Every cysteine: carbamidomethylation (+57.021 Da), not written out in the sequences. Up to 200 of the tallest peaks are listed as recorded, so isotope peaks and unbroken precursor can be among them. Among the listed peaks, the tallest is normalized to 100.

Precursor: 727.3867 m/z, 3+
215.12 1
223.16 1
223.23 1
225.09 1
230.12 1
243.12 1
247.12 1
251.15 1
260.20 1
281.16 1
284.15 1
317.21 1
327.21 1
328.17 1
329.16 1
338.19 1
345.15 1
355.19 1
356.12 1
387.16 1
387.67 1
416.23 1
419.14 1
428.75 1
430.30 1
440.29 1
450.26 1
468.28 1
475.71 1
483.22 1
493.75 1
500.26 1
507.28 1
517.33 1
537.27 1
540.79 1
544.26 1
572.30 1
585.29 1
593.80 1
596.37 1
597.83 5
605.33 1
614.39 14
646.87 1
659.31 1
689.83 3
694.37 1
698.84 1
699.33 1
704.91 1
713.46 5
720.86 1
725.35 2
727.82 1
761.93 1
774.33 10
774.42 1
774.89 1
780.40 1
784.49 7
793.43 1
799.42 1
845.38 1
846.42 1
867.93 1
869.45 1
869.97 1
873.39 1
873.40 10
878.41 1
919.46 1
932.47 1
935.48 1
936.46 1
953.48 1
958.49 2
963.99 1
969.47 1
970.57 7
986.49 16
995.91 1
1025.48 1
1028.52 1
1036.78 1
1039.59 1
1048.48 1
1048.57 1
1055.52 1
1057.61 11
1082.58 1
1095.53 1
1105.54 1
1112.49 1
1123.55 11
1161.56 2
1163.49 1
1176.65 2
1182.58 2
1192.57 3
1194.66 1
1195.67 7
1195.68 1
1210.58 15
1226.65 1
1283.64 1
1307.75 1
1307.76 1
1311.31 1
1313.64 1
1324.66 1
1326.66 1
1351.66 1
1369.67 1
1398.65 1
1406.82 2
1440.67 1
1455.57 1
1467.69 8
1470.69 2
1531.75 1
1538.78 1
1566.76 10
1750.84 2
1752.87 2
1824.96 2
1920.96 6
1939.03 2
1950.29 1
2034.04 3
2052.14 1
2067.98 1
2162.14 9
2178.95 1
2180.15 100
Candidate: M(+15.99)LISS(-18.01)EDVLHSWAVPSLGLK (0.25); or M(+15.99)LIS(-18.01)SEDVLHSWAVPSLGLK (0.20); or M(+15.99)LISSE(-18.01)DVLHSWAVPSLGLK (0.20); or M(+15.99)LISSED(-18.01)VLHSWAVPSLGLK (0.15)
Annotation (first sequence):
* 223.16 = int. LH-CO
* 243.12 = b2-H2O
* 251.15 = int. LH
* 260.20 = y2
* 317.21 = y3
* 338.19 = int. LHS
* 345.15 = int. SWA
* 355.19 = int. AVPS
* 430.30 = y4
* 468.28 = int. PSLGL
* 596.37 = y6-H2O
* 597.83 = y11^2+
* 614.39 = y6
* 659.31 = b6
* 689.83 = b12-H2O^2+
* 698.84 = b12^2+
* 713.46 = y7
* 774.33 = b7
* 784.49 = y8
* 873.40 = b8
* 932.47 = b17^2+
* 958.49 = a9
* 970.57 = y9
* 986.49 = b9
* 1039.59 = y10-H2O
* 1057.61 = y10
* 1105.54 = b10-H2O
* 1123.55 = b10
* 1176.65 = y11-H2O
* 1182.58 = a11
* 1192.57 = b11-H2O
* 1194.66 = y11
* 1210.58 = b11
* 1307.75 = y12
* 1406.82 = y13
* 1467.69 = b13
* 1538.78 = a14
* 1566.76 = b14
* 1750.84 = b16
* 1920.96 = b18
* 2034.04 = b19
* 2180.15 = p

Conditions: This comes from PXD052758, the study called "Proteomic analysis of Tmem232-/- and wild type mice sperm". Species of origin: Mus musculus. Sample conditions: material: sperm from caudal epididymis; time: 8 weeks old; multiplexed genotypes: Tmem232 knockout and wild type. The peptides result from digestion with trypsin. Instrument = timsTOF Pro. Multiply charged fragments may be listed at their singly charged m/z, since the data were charge-deconvoluted.